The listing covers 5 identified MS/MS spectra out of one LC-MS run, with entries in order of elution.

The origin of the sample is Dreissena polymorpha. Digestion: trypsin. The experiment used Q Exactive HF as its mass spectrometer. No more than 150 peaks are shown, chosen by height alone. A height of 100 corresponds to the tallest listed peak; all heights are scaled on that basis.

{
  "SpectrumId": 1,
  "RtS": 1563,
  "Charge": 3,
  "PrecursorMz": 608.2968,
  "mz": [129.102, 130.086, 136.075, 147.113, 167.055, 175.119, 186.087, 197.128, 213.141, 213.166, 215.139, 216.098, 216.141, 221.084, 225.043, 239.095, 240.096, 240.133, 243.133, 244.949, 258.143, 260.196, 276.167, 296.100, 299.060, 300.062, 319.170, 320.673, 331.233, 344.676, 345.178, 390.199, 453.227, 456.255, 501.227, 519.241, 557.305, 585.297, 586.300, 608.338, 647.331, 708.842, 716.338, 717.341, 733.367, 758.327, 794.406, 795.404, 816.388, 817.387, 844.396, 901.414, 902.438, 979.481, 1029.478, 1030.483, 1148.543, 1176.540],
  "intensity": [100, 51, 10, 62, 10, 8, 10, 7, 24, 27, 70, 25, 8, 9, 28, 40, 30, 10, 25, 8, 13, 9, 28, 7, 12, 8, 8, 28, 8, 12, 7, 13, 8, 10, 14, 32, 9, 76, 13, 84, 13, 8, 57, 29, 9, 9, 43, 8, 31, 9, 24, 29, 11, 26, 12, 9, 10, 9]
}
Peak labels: 147.11 (y1 +K), 390.20 (y3 +NE), 519.24 (y4 +E), 647.33 (y5 +K), 794.41 (y6 +F), 979.48 (y8 +GQ), 456.26 (b4), 585.30 (b5 +E), 716.34 (b6 +M), 844.40 (b7 +Q), 901.41 (b8 +G), 1029.48 (b9 +Q), 1176.54 (b10 +F), 129.10 (y1-H2O), 130.09 (y1-NH3), 258.14 (y2-H2O), 501.23 (y4-H2O), 453.23 (y7-NH3 2+), 557.31 (a5), 1148.54 (a10), 186.09 (internal-QG), 586.30 (b5 13C), 717.34 (b6 13C), 795.40 (y6 13C), 1030.48 (b9 13C)
Suggested sequence: LARDEMQGQFKENEK (prob. 99%)
PTMs: none | Calculated monoisotopic mass: 1821.8679 Da | Source protein: Myosin motor domain-containing protein (DPMN_026642, A0A9D4RDQ0) | Neutral mass: 1821.869 Da

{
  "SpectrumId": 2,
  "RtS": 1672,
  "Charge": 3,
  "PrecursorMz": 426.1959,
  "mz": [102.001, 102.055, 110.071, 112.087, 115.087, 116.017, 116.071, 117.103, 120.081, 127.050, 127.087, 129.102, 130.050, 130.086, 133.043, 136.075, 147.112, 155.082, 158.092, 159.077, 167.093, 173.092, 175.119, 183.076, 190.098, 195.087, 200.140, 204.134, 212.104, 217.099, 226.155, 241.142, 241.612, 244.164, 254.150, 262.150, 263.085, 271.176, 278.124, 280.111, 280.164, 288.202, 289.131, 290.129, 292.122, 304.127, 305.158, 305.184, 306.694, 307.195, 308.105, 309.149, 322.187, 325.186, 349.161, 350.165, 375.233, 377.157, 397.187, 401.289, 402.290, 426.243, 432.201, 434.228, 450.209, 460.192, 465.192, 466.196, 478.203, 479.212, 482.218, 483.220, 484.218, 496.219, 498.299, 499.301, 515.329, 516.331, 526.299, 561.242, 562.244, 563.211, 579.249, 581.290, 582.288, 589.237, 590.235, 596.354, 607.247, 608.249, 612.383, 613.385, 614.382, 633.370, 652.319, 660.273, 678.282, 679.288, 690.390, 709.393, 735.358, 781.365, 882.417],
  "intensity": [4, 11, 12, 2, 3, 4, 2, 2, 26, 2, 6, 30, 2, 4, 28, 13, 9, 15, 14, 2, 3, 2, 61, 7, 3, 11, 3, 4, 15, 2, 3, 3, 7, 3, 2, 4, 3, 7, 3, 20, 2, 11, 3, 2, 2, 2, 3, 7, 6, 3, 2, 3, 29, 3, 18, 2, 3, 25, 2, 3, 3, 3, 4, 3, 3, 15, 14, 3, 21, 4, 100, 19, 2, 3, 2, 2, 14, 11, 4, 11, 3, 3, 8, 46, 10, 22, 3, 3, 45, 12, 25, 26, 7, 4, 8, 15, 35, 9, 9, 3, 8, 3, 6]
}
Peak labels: 175.12 (y1 +R), 322.19 (y2 +F), 482.22 (y3 +C[Carbamidomethyl]), 241.61 (y3 2+), 581.29 (y4 +V), 652.32 (y5 +A), 781.37 (y6 +E), 882.42 (y7 +T), 496.22 (b5), 478.20 (b9 2+), 158.09 (y1-NH3), 305.16 (y2-NH3), 465.19 (y3-NH3), 183.08 (b2-H2O), 377.16 (b4-H2O), 607.25 (b6-H2O), 304.13 (b6-H2O 2+), 678.28 (b7-H2O), 102.06 (a1), 173.09 (a2), 167.09 (internal-GH-CO), 195.09 (internal-GH), 280.11 (internal-C[Carbamidomethyl]F-CO), 308.11 (internal-C[Carbamidomethyl]F), 110.07 (imm. H), 112.09 (imm. R-NH3), 120.08 (imm. F), 133.04 (imm. C(cam)), 466.20 (y3-NH3 13C), 483.22 (y3 13C), 582.29 (y4 13C), 608.25 (b6-H2O 13C), 679.29 (b7-H2O 13C)
Suggested sequence: EAGHTEAVC[Carbamidomethyl]FR (prob. 99%)
PTMs: carbamidomethylation on C9 | Calculated monoisotopic mass: 1275.5666 Da | Source protein: Triosephosphate isomerase (DPMN_130330, A0A9D4H4Y6) | Neutral mass: 1275.566 Da

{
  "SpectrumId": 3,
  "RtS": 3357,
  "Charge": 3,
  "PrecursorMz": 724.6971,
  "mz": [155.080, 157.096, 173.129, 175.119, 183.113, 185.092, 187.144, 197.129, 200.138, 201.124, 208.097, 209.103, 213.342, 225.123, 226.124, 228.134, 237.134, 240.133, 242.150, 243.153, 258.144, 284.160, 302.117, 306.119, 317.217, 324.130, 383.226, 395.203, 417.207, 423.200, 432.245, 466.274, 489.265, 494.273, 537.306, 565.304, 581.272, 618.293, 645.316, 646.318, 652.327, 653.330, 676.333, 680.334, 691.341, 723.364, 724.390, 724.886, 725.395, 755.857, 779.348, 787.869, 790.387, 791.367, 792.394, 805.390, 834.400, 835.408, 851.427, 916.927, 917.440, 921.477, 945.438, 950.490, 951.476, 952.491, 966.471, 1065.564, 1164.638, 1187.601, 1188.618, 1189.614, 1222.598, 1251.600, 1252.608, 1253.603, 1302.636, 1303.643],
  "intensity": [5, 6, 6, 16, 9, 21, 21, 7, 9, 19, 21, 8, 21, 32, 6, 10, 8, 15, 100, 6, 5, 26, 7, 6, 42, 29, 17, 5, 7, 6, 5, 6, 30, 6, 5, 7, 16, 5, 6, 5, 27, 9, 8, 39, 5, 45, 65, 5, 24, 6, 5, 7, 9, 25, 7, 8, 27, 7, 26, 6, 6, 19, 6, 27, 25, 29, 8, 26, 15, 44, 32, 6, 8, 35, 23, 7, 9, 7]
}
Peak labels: 317.22 (y3 +GLK), 432.25 (y4 +D), 489.27 (y5 +G), 652.33 (y6 +Y), 851.43 (y8 +QA), 950.49 (y9 +V), 1251.60 (y12 +PGM[Oxidation]), 787.87 (y15 2+ +HAD), 242.15 (b2 +IQ), 921.48 (b9), 1222.60 (b12 +PGM[Oxidation]), 834.40 (y8-NH3), 417.21 (y8-H2O 2+), 1187.60 (y12-CH4SO), 1302.64 (y13-CH4SO), 779.35 (y15-NH3 2+), 225.12 (b2-NH3), 240.13 (internal-VGT-H2O), 258.14 (internal-VGT), 302.12 (internal-PGM[Oxidation]), 324.13 (internal-HAD), 395.20 (internal-GTVH), 423.20 (internal-VHAD), 226.12 (b2-NH3 13C), 243.15 (b2 13C), 653.33 (y6 13C), 835.41 (y8-NH3 13C), 1252.61 (y12 13C), 1253.60 (y12 13C2), 1303.64 (y13-CH4SO 13C)
Suggested sequence: IQVGTVHADPGM[Oxidation]VQAYGDGLK (prob. 90%)
PTMs: oxidation on M12 | Calculated monoisotopic mass: 2171.0681 Da | Source protein: Uncharacterized protein (DPMN_118122, A0A9D4JN80) | Neutral mass: 2171.069 Da

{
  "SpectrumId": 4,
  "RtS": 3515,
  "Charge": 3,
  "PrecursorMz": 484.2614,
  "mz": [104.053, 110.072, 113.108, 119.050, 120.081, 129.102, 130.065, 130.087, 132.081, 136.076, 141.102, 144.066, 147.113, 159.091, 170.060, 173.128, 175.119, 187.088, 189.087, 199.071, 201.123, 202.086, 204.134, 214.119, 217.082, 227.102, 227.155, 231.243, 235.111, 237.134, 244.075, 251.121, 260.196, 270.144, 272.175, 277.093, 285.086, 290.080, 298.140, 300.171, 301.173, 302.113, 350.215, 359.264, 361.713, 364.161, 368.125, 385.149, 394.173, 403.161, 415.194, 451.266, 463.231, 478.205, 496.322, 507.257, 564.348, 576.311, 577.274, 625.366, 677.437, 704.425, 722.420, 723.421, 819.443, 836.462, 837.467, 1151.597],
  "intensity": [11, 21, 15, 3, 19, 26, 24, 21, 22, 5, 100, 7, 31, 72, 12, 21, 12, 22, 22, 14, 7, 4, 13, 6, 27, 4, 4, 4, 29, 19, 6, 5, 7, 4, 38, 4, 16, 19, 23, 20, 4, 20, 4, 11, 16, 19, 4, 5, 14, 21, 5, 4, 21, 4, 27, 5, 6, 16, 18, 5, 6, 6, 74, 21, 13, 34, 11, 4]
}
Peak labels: 147.11 (y1 +K), 260.20 (y2 +L), 359.26 (y3 +V), 496.32 (y4 +H), 625.37 (y5 +E), 722.42 (y6 +P), 361.71 (y6 2+), 836.46 (y7 +N), 1151.60 (y10 +DTV), 576.31 (y10 2+), 300.17 (b2 +IW), 415.19 (b3 +D), 129.10 (y1-H2O), 130.09 (y1-NH3), 819.44 (y7-NH3), 272.18 (a2), 364.16 (internal-PEH), 385.15 (internal-WDT-H2O), 403.16 (internal-WDT), 463.23 (internal-PEHV), 478.21 (internal-NPEH), 110.07 (imm. H), 159.09 (imm. W), 301.17 (b2 13C), 723.42 (y6 13C), 837.47 (y7 13C)
Suggested sequence: IWDTVNPEHVLK (prob. 99%)
PTMs: none | Calculated monoisotopic mass: 1449.7616 Da | Source protein: Actin-interacting protein 1 (DPMN_067176, A0A9D4BL51) | Neutral mass: 1449.762 Da

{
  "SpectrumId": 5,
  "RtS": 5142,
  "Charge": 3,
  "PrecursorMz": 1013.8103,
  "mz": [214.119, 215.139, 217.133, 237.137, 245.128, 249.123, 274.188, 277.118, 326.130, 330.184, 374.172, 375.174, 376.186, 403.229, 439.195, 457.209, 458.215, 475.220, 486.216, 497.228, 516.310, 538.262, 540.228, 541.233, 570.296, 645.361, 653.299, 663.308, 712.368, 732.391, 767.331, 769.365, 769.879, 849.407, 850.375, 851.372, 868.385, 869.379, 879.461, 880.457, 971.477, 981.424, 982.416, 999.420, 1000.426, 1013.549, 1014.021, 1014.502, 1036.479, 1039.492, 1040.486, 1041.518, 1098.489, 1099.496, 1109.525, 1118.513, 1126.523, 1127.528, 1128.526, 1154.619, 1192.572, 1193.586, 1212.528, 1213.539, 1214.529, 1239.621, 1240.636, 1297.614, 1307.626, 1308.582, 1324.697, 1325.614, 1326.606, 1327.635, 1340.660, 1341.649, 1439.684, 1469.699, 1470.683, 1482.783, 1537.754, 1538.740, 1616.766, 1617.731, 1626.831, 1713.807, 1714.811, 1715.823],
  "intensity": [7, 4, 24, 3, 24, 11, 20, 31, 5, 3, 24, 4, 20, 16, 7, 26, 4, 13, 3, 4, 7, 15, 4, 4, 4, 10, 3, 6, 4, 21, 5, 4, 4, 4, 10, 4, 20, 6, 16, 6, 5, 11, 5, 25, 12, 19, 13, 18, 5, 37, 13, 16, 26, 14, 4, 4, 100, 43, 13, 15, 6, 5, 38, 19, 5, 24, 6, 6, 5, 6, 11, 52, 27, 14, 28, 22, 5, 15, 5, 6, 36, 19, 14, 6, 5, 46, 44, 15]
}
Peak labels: 274.19 (y2 +VR), 403.23 (y3 +E), 516.31 (y4 +I), 645.36 (y5 +E), 732.39 (y6 +S), 879.46 (y7 +F), 1039.49 (y8 +C[Carbamidomethyl]), 1126.52 (y9 +S), 1239.62 (y10 +L), 1340.66 (y11 +T), 1469.70 (y12 +E), 1616.77 (y13 +F), 1713.81 (y14 +P), 439.20 (b4), 538.26 (b5 +V), 653.30 (b6 +D), 767.33 (b7 +N), 868.39 (b8 +T), 999.42 (b9 +M), 1098.49 (b10 +V), 1212.53 (b11 +N), 1325.61 (b12 +L), 663.31 (b12 2+), 850.38 (b8-H2O), 981.42 (b9-H2O), 541.23 (b10-NH3 2+), 1307.63 (b12-H2O), 1308.58 (b12-NH3), 214.12 (internal-VN), 215.14 (internal-TL), 217.13 (internal-PF-CO), 237.14 (internal-HV), 245.13 (internal-PF), 249.12 (internal-FE-CO), 277.12 (internal-FE), 374.17 (internal-PFE), 475.22 (internal-PFET), 375.17 (internal-PFE 13C), 851.37 (b8-H2O 13C), 880.46 (y7 13C), 1000.43 (b9 13C), 1099.50 (b10 13C), 1127.53 (y9 13C), 1128.53 (y9 13C2), 1213.54 (b11 13C), 1326.61 (b12 13C), 1714.81 (y14 13C), 1715.82 (y14 13C2)
Suggested sequence: TAEHVDNTMVNLPFETLSC[Carbamidomethyl]FSEIEVR selected as M+1 (prob. 90%)
PTMs: carbamidomethylation on C19 | Calculated monoisotopic mass: 3037.4161 Da | Neutral mass: 3038.409 Da (M+1 peak)